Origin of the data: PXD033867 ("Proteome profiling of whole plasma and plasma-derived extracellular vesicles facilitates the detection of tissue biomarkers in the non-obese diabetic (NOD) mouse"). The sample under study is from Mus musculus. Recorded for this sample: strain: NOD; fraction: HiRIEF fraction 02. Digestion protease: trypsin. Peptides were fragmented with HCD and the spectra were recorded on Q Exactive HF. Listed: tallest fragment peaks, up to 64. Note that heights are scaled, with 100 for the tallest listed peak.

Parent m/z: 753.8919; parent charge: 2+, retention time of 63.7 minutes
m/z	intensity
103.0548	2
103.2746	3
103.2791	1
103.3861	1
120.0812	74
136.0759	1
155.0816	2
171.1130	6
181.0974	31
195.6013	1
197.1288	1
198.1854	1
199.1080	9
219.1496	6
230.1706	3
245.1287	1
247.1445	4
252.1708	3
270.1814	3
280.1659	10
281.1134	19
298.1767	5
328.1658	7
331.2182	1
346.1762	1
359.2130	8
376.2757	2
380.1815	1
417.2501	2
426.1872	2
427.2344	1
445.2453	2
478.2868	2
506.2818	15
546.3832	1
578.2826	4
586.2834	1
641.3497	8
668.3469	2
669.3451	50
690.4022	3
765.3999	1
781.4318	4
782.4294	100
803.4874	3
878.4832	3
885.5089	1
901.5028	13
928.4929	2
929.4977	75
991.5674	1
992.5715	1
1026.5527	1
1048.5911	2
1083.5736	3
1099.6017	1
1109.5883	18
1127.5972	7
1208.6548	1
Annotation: 281.1134 is y2 +FD; 380.1815 is y3 +V; 578.2826 is y5 +PT; 359.2130 is b1 +[TMT6plex]-E; 506.2818 is b2 +F; 669.3451 is b3 +Y; 782.4294 is b4 +L; 929.4977 is b5 +F; 1026.5527 is b6 +P; 1127.5972 is b7 +T; 1109.5883 is b7-18; 1208.6548 is b8-18; 331.2182 is a1; 478.2868 is a2; 641.3497 is a3; 901.5028 is a5; 1099.6017 is a7; 171.1130 is int(PT-28); 181.0974 is int(PT-18); 199.1080 is int(PT); 219.1496 is int(VF-28); 245.1287 is int(FP); 247.1445 is int(VF); 280.1659 is int(PTV-18); 298.1767 is int(PTV); 328.1658 is int(FPT-18); 346.1762 is int(FPT); 445.2453 is int(FPTV); 120.0812 is Imm-F; 136.0759 is Imm-Y; 230.1706 is whole tag
Best candidate: [TMT6plex]-EFYLFPTVFD [99%]
Modified residues: a TMT 6/10/11-plex tag on the N-terminus | Chemical formula: C73[13C]4H104N11[15N]O19 | Mass error: +3.1 ppm | Intensity explained: 90% | Organism: Mus musculus | Specificity: one end was not made by the enzyme